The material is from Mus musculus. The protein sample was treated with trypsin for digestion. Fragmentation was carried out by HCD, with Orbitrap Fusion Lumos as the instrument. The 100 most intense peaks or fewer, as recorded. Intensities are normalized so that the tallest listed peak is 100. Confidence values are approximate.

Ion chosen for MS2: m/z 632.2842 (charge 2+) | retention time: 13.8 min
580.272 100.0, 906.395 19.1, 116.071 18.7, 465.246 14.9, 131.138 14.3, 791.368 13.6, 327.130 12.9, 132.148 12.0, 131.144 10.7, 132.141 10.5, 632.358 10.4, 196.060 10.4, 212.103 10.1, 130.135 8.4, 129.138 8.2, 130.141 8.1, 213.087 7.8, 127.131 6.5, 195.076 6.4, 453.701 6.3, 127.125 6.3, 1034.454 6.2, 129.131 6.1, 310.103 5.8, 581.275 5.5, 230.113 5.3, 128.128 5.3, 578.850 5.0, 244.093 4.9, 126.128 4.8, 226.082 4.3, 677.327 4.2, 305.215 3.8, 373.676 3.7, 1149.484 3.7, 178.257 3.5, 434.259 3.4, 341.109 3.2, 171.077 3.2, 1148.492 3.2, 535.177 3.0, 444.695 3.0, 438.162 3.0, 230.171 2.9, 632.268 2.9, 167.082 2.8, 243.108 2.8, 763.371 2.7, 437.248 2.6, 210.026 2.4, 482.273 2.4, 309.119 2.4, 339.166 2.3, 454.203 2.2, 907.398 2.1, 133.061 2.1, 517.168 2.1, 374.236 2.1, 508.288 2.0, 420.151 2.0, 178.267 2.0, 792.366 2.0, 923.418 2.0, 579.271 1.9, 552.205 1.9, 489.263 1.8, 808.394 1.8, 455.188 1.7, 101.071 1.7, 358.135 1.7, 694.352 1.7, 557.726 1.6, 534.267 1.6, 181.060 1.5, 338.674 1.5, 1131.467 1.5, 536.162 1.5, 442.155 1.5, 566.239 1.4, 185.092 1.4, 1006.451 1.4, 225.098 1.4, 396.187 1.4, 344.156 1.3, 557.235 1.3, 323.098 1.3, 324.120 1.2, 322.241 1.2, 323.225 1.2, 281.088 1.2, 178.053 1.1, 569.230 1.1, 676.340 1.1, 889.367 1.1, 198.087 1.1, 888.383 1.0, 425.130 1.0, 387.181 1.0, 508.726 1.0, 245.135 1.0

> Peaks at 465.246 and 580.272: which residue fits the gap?
It works out to 115.026, which fits aspartate (D) (residue mass 115.027).

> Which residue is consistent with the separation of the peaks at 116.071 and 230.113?
gap=114.042; residue=asparagine (N); residue mass=114.043

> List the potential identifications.
[TMTpro]-C[Carbamidomethyl]DPNDQNP
Reliability: 0.99
Other contenders: nothing close

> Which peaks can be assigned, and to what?
- 101.071: immonium Q
- 116.071: y1
- 126.128: tag reporter
- 127.125: tag reporter
- 127.131: tag reporter
- 128.128: tag reporter
- 129.131: tag reporter
- 129.138: tag reporter
- 130.135: tag reporter
- 130.141: tag reporter
- 131.138: tag reporter
- 131.144: tag reporter
- 132.141: tag reporter
- 132.148: tag reporter
- 212.103: y2-H2O
- 213.087: y2-NH3
- 230.113: y2
- 243.108: int QN
- 244.093: int DQ
- 305.215: tag ion
- 327.130: int DPN
- 358.135: int NDQ
- 437.248: a1
- 442.155: int DPND
- 455.188: y4-H2O
- 465.246: b1
- 569.230: y5-H2O
- 580.272: b2
- 581.275: b2 isotope
- 677.327: b3
- 763.371: a4
- 791.368: b4
- 792.366: b4 isotope
- 888.383: b5-H2O
- 889.367: b5-NH3
- 906.395: b5
- 907.398: b5 isotope
- 1034.454: b6
- 1131.467: b7-NH3
- 1148.492: b7

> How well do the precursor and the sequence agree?
The error is +1.3 ppm relative to the theoretical m/z of 632.2834.

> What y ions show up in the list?
y1 and y2.